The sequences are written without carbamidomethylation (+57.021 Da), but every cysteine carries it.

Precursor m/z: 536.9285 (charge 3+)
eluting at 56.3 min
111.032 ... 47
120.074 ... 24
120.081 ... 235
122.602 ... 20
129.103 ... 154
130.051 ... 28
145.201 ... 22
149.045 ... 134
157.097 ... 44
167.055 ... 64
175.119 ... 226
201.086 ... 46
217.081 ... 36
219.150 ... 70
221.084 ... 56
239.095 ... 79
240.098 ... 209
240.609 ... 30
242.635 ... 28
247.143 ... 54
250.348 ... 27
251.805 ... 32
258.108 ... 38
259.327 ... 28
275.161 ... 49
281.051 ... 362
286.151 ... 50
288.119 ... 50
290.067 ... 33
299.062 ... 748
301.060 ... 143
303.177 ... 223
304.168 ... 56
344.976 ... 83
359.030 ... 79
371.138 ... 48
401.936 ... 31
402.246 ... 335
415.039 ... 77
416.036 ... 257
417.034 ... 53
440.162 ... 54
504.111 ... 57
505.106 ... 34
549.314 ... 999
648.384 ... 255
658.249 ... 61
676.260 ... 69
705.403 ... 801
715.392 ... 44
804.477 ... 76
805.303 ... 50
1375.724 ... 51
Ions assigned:
  120.081 Imm-F
  129.103 int VG-CO
  157.097 int VG
  175.119 y1
  201.086 int EA
  217.081 int SE
  219.150 int VF-CO
  240.098 b2-H2O
  247.143 int VF
  258.108 b2
  275.161 y4 2+
  286.151 y2-NH3
  288.119 int SEA
  303.177 y2
  304.168 int GVF
  371.138 b3-H2O
  402.246 y3
  549.314 y4
  648.384 y5
  658.249 b6-H2O
  676.260 b6
  705.403 y6
  804.477 y7
  805.303 b7
Rank 1: EQMSEAEVGVFVQR
Probability correct: 0.99
Other candidates: none found
Formula: C68H109N19O24S | Precursor error: +1.4 ppm | Backbone bonds with an ion: 9 of 13 | Source protein: Enoyl-CoA hydratase domain-containing protein 2, mitochondrial (ECHDC2, Q86YB7) | Observed mass: 1607.764 Da

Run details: Sample: Homo sapiens. Cleaved with trypsin. Precursors were fragmented using HCD.